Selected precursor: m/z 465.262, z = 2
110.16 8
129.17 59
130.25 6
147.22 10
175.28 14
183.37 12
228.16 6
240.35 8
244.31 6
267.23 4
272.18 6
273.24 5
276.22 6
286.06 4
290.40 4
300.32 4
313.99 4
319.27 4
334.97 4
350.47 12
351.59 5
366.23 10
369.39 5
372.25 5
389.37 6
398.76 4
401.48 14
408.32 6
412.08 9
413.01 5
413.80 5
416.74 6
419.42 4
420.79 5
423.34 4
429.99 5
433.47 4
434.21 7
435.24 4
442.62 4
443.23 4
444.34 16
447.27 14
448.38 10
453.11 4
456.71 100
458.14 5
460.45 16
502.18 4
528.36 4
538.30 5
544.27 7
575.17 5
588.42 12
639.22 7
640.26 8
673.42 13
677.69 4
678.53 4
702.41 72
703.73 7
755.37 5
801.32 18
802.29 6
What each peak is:
175.28,y_1+
290.40,y_2+
389.37,y_3+
460.45,y_4+
588.42,y_5+
702.41,y_6+
801.32,y_7+
401.48,y_7++
228.16,b_2+
755.37,b_7+
372.25,y_3-NH3+
456.71,precursor-H2O++
802.29,y_7+ isotope
Candidates, best first:
1. KVNQAVDR - 99%
Modifications: none
Monoisotopic mass: 928.5090 Da
Intensity explained: 42%
Bonds covered: 7 of 7
Protein match: Synaptic vesicle glycoprotein 2C (Sv2c, Q69ZS6)
Location: 29-36
Species: Mus musculus
Measured neutral mass: 928.509 Da
Order not fixed by the main ion series: none

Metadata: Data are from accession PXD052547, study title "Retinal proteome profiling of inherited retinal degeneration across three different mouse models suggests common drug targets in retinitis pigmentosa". Species sampled: Mus musculus. Conditions of this sample: material: retina; genotype: RhoP23H/WT heterozygous; health: retinitis pigmentosa model (autosomal dominant). Digestion: trypsin. Note that the data were acquired on Orbitrap Fusion Lumos with HCD fragmentation. Fragments were measured at unit resolution, so match them within 0.5 m/z.